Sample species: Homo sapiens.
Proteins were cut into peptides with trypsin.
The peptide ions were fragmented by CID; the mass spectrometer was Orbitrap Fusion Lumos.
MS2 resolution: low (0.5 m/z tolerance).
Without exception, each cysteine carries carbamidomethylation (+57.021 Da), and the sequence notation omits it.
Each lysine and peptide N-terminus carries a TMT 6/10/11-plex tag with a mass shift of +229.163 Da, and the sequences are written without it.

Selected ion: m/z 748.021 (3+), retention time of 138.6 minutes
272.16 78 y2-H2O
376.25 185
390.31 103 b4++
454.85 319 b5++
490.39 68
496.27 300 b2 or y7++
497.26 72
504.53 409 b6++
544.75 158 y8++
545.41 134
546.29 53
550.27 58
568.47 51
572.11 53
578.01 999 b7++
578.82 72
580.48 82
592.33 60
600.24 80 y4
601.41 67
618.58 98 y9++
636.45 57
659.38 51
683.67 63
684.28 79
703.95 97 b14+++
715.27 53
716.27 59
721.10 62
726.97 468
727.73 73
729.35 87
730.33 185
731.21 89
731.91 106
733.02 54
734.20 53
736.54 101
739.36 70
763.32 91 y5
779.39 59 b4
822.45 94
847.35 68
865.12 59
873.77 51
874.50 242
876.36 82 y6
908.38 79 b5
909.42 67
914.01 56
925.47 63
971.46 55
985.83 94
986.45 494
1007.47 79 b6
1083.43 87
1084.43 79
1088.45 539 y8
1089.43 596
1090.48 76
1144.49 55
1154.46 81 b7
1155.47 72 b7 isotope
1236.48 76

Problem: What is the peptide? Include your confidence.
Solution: EHPWEVM[Oxidation]PDLYFYRD, probability 0.99

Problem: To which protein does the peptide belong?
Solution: Small ribosomal subunit protein uS2B (RPSA2, A0A8I5KQE6), residues 192 to 206; the same sequence is also encoded elsewhere (other genes: 1).

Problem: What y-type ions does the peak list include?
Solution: y4, y5, y6, y8 and y9.